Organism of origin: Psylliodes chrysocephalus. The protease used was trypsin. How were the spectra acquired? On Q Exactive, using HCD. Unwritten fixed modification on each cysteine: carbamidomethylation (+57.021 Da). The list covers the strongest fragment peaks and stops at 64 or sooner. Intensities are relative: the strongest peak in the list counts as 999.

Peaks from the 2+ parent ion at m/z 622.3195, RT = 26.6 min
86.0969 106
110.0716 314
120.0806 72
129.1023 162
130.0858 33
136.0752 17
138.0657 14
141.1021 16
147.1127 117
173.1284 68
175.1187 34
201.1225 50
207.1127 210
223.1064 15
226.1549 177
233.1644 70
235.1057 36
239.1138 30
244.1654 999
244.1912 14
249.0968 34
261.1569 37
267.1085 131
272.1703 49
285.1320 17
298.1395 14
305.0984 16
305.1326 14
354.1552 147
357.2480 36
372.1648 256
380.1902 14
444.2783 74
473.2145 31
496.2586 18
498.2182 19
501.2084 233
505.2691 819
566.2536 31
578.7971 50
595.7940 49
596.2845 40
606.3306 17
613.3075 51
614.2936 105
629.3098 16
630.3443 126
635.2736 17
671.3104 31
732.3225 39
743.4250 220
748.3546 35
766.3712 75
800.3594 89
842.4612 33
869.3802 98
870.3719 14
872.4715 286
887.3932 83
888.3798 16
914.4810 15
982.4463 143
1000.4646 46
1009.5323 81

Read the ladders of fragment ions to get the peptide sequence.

Precursor at m/z 622.3195 and 2+, hence neutral mass 1242.624 Da.

y ions read from the C-terminal end; the starting point is water plus a proton (19.018):
y1 147.1127: +128.0949 = K
y2 244.1654: +97.0527 = P
y3 357.2480: +113.0826 = L/I
y4 444.2783: +87.0303 = S
y? 630.3443: +186.0660 = possibly W, or A + D, or E + G (order not shown)
y? 743.4250: +113.0807 = L/I
y? 872.4715: +129.0465 = E
y? 1009.5323: +137.0608 = H
MH+ minus the last y ion: 234.10 = possibly A + Y, or F + S, or H + P (order not shown)

The b ions, taken from the N-terminus, build up from a proton (1.007):
b2 235.1057: +234.0984 = possibly A + Y, or F + S, or H + P (order not shown)
b3 372.1648: +137.0591 = H
b4 501.2084: +129.0436 = E
b5 614.2936: +113.0852 = L/I
b6 671.3104: +57.0168 = G
b7 800.3594: +129.0490 = E
b8 887.3932: +87.0338 = S
b9 1000.4646: +113.0714 = L/I
Last b ion to whole peptide (MH+, less water): 225.16 = possibly K + P (order not shown)

Together the steps give (234.0984 Da)HELGESLPK, with each open stretch written as its mass. Read L as L or I.

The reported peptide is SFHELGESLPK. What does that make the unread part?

SF accounts for the 234.0984 gap (calc. 234.100).
The peptide's calculated mass is 1242.624 Da.

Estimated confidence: very strong
Matched peaks:
147.1127 y1
244.1654 y2
357.2480 y3
444.2783 y4
630.3443 y6
743.4250 y7
872.4715 y8
1009.5323 y9
505.2691 y9^2
578.7971 y10^2
235.1057 b2
372.1648 b3
501.2084 b4
614.2936 b5
671.3104 b6
800.3594 b7
887.3932 b8
1000.4646 b9
129.1023 y1-H2O
130.0858 y1-NH3
226.1549 y2-H2O
496.2586 y9-H2O^2
354.1552 b3-H2O
596.2845 b5-H2O
869.3802 b8-H2O
982.4463 b9-H2O
207.1127 a2
473.2145 a4
613.3075 prec-H2O^2
173.1284 internal SL-CO
201.1225 internal SL
239.1138 internal HE-CO
249.0968 internal HE-H2O
267.1085 internal HE
285.1320 internal FH
380.1902 internal HEL
86.0969 imm. L/I
110.0716 imm. H
120.0806 imm. F